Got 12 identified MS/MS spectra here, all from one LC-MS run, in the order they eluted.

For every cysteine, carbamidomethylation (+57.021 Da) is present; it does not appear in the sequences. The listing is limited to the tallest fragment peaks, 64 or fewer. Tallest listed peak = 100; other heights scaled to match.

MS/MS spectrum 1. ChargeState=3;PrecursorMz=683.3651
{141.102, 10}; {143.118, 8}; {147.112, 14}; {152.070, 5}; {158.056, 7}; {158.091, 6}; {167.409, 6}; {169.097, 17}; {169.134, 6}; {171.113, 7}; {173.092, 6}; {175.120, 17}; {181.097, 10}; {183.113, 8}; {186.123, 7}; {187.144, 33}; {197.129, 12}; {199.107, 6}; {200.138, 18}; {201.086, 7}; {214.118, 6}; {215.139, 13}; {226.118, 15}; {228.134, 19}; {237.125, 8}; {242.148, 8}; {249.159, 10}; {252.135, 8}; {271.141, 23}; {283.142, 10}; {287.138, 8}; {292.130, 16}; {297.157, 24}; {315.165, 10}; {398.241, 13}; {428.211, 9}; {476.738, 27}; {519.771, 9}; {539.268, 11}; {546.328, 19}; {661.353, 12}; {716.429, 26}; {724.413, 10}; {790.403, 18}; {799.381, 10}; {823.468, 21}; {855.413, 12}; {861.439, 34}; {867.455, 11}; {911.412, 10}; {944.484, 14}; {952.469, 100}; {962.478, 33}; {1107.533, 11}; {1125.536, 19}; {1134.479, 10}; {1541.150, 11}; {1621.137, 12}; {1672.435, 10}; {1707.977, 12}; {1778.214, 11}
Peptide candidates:
#1 VPGAGKAELVYTAEDGTQIK via the M+1 peak | high
Peak annotations: [(147.112, "y1"), (169.134, "a2"), (197.129, "b2"), (226.118, "int PGA"), (283.142, "int PGAG"), (546.328, "y5"), (661.353, "y6"), (790.403, "y7"), (823.468, "b9"), (861.439, "y8"), (944.484, "y9-H2O"), (962.478, "y9"), (1107.533, "y10-H2O"), (1125.536, "y10")]

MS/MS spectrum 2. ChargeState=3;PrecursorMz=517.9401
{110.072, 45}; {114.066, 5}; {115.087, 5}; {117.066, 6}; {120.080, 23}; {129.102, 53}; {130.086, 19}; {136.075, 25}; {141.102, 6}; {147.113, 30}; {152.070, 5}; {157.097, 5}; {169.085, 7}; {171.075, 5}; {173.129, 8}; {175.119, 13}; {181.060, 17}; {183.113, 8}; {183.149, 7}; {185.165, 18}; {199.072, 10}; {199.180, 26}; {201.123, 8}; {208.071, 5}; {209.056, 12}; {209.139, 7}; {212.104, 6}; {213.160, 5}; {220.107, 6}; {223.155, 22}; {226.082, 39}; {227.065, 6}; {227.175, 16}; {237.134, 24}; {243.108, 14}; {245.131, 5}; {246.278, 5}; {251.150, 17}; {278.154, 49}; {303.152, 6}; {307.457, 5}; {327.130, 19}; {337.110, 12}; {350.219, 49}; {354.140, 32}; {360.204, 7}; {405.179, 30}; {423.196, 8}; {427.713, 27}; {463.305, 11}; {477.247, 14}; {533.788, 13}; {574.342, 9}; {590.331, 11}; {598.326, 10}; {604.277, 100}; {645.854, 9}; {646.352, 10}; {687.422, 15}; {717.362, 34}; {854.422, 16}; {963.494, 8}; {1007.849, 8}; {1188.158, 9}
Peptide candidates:
#1 ENQLLVHIPNDMK via the M+1 peak | very high
Peak annotations: [(110.072, "Imm-H"), (129.102, "y1-H2O"), (130.086, "y1-NH3"), (147.113, "y1"), (185.165, "int LV-CO"), (199.180, "int LL-CO"), (209.139, "int VH-CO"), (212.104, "int PN"), (213.160, "int LV"), (223.155, "int HI-CO"), (226.082, "b2-H2O"), (227.065, "b2-NH3"), (227.175, "int LL"), (237.134, "int VH"), (243.108, "int NQ"), (251.150, "int HI"), (278.154, "y2"), (327.130, "int PND"), (350.219, "int LVH"), (354.140, "b3-H2O"), (427.713, "y7++"), (463.305, "int LLVH"), (477.247, "y8++"), (533.788, "y9++"), (590.331, "y10++"), (598.326, "b5"), (604.277, "y5"), (645.854, "y11-NH3++"), (646.352, "y11-NH3++ iso1"), (717.362, "y6"), (854.422, "y7")]

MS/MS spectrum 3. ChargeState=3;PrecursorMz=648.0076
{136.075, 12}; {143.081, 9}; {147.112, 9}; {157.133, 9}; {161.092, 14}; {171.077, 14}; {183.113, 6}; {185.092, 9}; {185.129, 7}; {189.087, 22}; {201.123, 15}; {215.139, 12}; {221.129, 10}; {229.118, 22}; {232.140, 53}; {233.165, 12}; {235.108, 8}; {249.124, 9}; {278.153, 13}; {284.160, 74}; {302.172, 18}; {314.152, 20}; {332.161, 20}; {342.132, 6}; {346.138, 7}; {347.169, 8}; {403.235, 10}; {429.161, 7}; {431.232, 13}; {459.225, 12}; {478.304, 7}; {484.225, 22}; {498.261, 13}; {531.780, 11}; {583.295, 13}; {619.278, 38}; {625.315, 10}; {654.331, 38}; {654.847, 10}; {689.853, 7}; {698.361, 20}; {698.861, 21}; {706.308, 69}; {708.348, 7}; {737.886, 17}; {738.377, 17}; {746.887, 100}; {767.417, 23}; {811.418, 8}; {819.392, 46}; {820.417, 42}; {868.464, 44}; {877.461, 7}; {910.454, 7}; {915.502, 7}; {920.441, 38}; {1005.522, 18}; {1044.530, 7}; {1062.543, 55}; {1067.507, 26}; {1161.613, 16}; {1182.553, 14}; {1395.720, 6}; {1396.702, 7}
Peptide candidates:
#1 STIFPSFVGHTIAVHDGR via the M+1 peak | very high
Peak annotations: [(157.133, "int IA-CO"), (161.092, "a2"), (171.077, "b2-H2O"), (185.092, "int PS"), (185.129, "int IA"), (189.087, "b2"), (215.139, "int TI"), (232.140, "y2"), (235.108, "int SF"), (284.160, "b3-H2O"), (302.172, "b3"), (314.152, "int FPS-H2O"), (332.161, "int FPS"), (347.169, "y3"), (431.232, "b4-H2O"), (484.225, "y4"), (531.780, "y10++"), (583.295, "y5"), (654.331, "y6"), (654.847, "y12++"), (689.853, "y13-NH3++"), (698.361, "y13++"), (698.861, "y13++ iso1"), (737.886, "y14-H2O++"), (738.377, "y14-NH3++"), (746.887, "y14++"), (767.417, "y7"), (811.418, "y15-H2O++"), (820.417, "y15++"), (868.464, "y8"), (1005.522, "y9"), (1044.530, "y10-H2O"), (1062.543, "y10"), (1161.613, "y11"), (1395.720, "y13")]

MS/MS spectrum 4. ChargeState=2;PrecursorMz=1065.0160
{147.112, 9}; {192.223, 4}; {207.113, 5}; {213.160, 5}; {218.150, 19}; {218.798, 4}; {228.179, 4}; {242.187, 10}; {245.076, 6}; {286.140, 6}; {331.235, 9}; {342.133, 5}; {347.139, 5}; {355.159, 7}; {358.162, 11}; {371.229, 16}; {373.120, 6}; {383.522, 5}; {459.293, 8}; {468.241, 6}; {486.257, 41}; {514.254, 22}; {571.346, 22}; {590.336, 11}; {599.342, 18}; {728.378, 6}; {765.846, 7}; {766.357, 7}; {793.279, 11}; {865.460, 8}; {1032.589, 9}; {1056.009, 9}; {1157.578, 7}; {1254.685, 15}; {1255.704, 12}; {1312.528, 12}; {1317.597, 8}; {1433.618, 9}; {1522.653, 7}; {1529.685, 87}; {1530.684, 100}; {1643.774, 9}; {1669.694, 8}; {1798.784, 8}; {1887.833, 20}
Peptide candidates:
#1 LKEDLPDCYEQFMQIAK via the M+1 peak | very high
Peak annotations: [(147.112, "y1"), (218.150, "y2"), (242.187, "b2"), (245.076, "int ED"), (331.235, "y3"), (358.162, "int EDL"), (371.229, "b3"), (373.120, "int PDC"), (459.293, "y4"), (468.241, "b4-H2O"), (486.257, "b4"), (571.346, "a5"), (590.336, "y5"), (599.342, "b5"), (793.279, "int PDCYEQ"), (865.460, "y7"), (1056.009, "prec-NH3++"), (1157.578, "y9"), (1317.597, "y10"), (1529.685, "y12"), (1530.684, "y12 iso1")]

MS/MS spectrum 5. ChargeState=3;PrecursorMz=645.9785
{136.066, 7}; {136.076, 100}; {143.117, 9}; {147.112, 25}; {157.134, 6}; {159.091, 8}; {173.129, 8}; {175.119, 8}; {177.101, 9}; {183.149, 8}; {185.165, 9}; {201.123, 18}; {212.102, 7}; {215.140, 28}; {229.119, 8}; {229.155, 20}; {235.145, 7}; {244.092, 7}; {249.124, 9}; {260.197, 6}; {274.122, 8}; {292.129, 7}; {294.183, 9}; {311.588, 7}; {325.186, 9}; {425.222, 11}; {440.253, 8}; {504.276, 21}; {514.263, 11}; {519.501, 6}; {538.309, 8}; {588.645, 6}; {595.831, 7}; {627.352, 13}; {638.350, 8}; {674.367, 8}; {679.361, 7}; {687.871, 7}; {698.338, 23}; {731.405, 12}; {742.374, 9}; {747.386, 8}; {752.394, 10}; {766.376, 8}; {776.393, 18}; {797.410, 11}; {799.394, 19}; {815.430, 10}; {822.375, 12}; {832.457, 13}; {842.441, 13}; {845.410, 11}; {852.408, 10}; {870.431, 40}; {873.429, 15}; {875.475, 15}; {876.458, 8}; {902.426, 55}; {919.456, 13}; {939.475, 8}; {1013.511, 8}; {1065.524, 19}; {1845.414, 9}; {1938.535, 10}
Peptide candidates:
#1 KANEALDGAYGFCIMFK via the M+1 peak | very high
Peak annotations: [(136.076, "Imm-Y"), (147.112, "y1"), (201.123, "int LD-CO"), (229.119, "int LD"), (244.092, "int NE"), (249.124, "b5-NH3++"), (274.122, "int CI"), (292.129, "int GAY"), (294.183, "y2"), (425.222, "y3"), (514.263, "b5"), (538.309, "y4"), (627.352, "b6"), (698.338, "y5"), (742.374, "b7"), (799.394, "b8"), (842.441, "a9"), (845.410, "y6"), (852.408, "b9-H2O"), (870.431, "b9"), (902.426, "y7")]

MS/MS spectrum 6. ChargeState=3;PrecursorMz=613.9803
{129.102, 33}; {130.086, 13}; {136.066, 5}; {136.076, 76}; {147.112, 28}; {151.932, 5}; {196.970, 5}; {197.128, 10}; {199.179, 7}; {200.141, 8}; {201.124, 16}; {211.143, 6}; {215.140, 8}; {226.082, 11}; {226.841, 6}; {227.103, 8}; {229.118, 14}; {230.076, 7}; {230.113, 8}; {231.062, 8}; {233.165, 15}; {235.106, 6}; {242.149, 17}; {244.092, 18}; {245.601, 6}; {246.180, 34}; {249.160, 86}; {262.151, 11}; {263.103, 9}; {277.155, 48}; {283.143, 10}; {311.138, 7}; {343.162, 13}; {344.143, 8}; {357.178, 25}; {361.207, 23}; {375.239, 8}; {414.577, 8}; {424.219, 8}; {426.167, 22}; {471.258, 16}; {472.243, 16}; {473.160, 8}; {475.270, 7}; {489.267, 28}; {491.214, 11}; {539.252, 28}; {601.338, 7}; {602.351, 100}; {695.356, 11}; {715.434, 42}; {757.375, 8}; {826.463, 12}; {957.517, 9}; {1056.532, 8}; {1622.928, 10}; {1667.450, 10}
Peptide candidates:
#1 IYFDIDDNQIIQDVK via the M+1 peak | very high
Peak annotations: [(129.102, "y1-H2O"), (130.086, "y1-NH3"), (136.076, "Imm-Y"), (147.112, "y1"), (201.124, "int DI-CO"), (229.118, "int DI"), (230.076, "int DN"), (231.062, "int DD"), (235.106, "int FD-CO"), (242.149, "int QI"), (244.092, "int QD"), (246.180, "y2"), (249.160, "a2"), (263.103, "int FD"), (277.155, "b2"), (283.143, "int YF-CO"), (311.138, "int YF"), (343.162, "int QDV"), (344.143, "int DID"), (357.178, "int IQD"), (361.207, "y3"), (424.219, "b3"), (426.167, "int YFD"), (471.258, "y4-H2O"), (472.243, "y4-NH3"), (473.160, "int DDNQ"), (489.267, "y4"), (491.214, "int FDID"), (539.252, "b4"), (602.351, "y5"), (715.434, "y6"), (826.463, "y7-NH3")]

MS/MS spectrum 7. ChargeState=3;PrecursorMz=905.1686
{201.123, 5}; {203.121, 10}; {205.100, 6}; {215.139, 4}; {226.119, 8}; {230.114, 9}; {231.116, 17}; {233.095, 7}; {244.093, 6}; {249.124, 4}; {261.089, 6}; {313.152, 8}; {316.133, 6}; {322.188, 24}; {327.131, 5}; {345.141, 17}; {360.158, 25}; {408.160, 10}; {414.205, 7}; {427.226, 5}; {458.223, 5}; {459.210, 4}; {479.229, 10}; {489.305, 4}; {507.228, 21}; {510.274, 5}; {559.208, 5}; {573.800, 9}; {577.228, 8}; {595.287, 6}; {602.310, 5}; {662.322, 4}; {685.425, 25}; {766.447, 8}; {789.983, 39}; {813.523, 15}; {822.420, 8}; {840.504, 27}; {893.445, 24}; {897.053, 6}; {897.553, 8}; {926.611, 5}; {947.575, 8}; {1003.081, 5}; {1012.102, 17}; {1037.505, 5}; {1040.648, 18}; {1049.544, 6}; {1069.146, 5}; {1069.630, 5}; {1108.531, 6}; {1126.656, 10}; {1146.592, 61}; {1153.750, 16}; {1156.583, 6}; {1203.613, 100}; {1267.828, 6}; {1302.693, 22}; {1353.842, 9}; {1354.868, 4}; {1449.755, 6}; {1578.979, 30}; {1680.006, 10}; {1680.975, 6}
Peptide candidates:
#1 MTTQDIETITPQSLINIKPVTAAVK via the M+1 peak | very high
Peak annotations: [(205.100, "a2"), (233.095, "b2"), (313.152, "int PQS"), (316.133, "b3-H2O"), (327.131, "int TQD-H2O"), (345.141, "int TQD"), (458.223, "int TQDI"), (459.210, "int DIET"), (489.305, "y5"), (559.208, "b5-H2O"), (577.228, "b5"), (685.425, "y7"), (789.983, "y15++"), (813.523, "y8"), (840.504, "y16++"), (897.053, "y17++"), (897.553, "y17++ iso1"), (926.611, "y9"), (947.575, "y18++"), (1003.081, "y19-H2O++"), (1012.102, "y19++"), (1040.648, "y10"), (1153.750, "y11"), (1353.842, "y13"), (1578.979, "y15"), (1680.006, "y16")]

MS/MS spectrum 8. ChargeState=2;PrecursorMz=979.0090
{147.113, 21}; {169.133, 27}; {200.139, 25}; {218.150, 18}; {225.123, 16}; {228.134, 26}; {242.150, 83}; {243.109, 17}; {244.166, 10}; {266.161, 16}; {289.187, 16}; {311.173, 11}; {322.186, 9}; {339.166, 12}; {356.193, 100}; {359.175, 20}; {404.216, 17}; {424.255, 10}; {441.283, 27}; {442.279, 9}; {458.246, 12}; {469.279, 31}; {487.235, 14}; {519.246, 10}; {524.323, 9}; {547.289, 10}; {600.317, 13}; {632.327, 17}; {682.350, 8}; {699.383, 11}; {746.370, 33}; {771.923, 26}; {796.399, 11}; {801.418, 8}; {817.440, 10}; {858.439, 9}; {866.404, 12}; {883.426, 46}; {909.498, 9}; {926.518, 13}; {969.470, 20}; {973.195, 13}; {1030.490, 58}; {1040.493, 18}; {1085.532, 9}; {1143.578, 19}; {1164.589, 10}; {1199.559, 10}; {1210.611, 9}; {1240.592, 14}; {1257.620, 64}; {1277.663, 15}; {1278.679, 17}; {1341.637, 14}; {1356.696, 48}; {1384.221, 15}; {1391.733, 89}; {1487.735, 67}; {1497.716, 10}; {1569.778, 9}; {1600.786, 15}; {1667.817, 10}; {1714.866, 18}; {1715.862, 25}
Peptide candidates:
#1 LQNIMVNIFHNLDDAAK via the M+1 peak | very high
Peak annotations: [(147.113, "y1"), (200.139, "y2-H2O"), (218.150, "y2"), (225.123, "b2-NH3"), (228.134, "int NI"), (242.150, "b2"), (243.109, "int QN"), (289.187, "y3"), (339.166, "b3-NH3"), (356.193, "b3"), (359.175, "int NIM"), (404.216, "y4"), (441.283, "a4"), (458.246, "int NIMV"), (469.279, "b4"), (487.235, "int QNIM"), (519.246, "y5"), (600.317, "b5"), (632.327, "y6"), (682.350, "b6-NH3"), (699.383, "b6"), (746.370, "y7"), (796.399, "b7-NH3"), (866.404, "y8-NH3"), (883.426, "y8"), (909.498, "b8-NH3"), (926.518, "b8"), (1030.490, "y9"), (1143.578, "y10"), (1240.592, "y11-NH3"), (1257.620, "y11"), (1356.696, "y12"), (1487.735, "y13"), (1667.817, "b14"), (1714.866, "y15"), (1715.862, "y15 iso1")]

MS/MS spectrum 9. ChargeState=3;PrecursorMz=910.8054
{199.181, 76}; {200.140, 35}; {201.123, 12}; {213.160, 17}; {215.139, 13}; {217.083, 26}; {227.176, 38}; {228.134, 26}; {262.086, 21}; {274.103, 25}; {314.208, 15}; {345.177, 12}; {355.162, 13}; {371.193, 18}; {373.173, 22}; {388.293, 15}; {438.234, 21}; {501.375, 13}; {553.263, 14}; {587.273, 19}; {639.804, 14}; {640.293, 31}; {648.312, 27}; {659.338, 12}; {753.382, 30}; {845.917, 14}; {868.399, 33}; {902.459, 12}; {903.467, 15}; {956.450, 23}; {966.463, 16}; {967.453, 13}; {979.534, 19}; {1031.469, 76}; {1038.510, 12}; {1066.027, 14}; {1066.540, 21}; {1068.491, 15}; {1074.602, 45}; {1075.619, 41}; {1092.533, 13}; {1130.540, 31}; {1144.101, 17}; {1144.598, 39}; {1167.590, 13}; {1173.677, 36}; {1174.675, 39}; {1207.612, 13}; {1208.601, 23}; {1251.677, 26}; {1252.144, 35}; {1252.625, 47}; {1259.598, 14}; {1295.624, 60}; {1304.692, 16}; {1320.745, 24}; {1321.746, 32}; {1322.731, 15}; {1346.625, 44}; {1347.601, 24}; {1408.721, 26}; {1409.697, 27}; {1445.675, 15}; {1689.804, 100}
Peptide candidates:
#1 LLSEGVVDVKPFVSEVYDLSDYQK via the M+1 peak | very high
Peak annotations: [(199.181, "a2"), (227.176, "b2"), (274.103, "int SEG"), (314.208, "b3"), (371.193, "int GVVD"), (373.173, "int SEGV"), (438.234, "y3"), (553.263, "y4"), (640.293, "y5"), (659.338, "int PFVSEV"), (753.382, "y6"), (868.399, "y7"), (1031.469, "y8"), (1066.027, "y18++"), (1130.540, "y9"), (1208.601, "y21++"), (1346.625, "y11"), (1445.675, "y12"), (1689.804, "y14")]

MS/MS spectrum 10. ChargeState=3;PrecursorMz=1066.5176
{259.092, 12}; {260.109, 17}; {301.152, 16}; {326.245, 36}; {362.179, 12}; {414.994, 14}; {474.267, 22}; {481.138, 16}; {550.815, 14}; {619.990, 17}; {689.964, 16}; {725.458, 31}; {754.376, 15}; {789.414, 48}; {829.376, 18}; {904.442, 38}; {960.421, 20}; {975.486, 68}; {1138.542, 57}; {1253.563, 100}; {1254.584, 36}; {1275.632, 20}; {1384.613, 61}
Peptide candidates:
#1 VILVTQAPKDMVEEMQMDYADSVEDAIR via the M+1 peak | high
Peak annotations: [(259.092, "int EE"), (260.109, "int MQ"), (301.152, "int TQA"), (326.245, "b3"), (474.267, "y4"), (725.458, "b7"), (789.414, "y7"), (904.442, "y8"), (975.486, "y9"), (1138.542, "y10"), (1253.563, "y11"), (1384.613, "y12")]

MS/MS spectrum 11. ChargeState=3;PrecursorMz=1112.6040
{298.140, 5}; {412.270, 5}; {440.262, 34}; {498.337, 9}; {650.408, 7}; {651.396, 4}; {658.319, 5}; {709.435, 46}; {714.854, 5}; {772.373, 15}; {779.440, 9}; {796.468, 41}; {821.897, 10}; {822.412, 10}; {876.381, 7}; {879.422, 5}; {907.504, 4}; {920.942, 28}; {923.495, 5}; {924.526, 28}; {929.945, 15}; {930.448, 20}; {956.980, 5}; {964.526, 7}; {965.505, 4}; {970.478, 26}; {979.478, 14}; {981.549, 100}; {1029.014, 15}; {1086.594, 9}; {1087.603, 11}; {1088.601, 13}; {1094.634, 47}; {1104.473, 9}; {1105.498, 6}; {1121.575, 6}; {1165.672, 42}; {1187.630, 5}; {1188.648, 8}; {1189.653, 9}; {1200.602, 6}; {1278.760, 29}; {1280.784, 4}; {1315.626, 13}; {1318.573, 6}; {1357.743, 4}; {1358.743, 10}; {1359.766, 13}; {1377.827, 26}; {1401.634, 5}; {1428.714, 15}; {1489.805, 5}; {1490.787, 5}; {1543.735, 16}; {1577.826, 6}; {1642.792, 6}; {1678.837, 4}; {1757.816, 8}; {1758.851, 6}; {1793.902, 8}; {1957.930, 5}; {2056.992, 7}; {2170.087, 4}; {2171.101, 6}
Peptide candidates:
#1 RSPVPIEGSNYDIDVDTVVIAIGQSPNPLIR via the M+1 peak | high
Peak annotations: [(412.270, "a4"), (440.262, "b4"), (498.337, "y4"), (658.319, "b12++"), (709.435, "y6"), (714.854, "b13++"), (772.373, "b14++"), (779.440, "b7"), (796.468, "y7"), (879.422, "b16++"), (907.504, "y8-NH3"), (920.942, "b17-H2O++"), (923.495, "b9"), (924.526, "y8"), (929.945, "b17++"), (930.448, "b17++ iso1"), (964.526, "y9-NH3"), (970.478, "b18-H2O++"), (979.478, "b18++"), (981.549, "y9"), (1029.014, "b19++"), (1094.634, "y10"), (1165.672, "y11"), (1200.602, "b11"), (1278.760, "y12"), (1315.626, "b12"), (1377.827, "y13"), (1428.714, "b13"), (1543.735, "b14"), (1642.792, "b15"), (1757.816, "b16"), (1957.930, "b18"), (2170.087, "b20"), (2171.101, "b20 iso1")]

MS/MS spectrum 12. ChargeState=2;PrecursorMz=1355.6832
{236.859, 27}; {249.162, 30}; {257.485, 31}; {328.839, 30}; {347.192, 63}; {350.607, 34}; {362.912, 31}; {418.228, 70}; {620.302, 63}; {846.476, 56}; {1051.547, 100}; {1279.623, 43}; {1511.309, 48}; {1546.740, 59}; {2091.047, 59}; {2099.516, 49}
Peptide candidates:
#1 IYESDPFAKLDQDGVGQLIAMAAEK via the M+1 peak | high
Peak annotations: [(249.162, "a2"), (347.192, "y3"), (418.228, "y4"), (620.302, "y6"), (846.476, "y8"), (1051.547, "y20++"), (1279.623, "b11")]

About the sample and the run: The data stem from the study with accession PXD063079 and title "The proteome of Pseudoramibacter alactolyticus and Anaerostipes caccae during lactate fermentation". The study's record names Anaerostipes caccae and Pseudoramibacter alactolyticus. The sample: material: cells; time: mid-exponential phase. Protein digestion was performed with trypsin. Instrument: Q Exactive, HCD.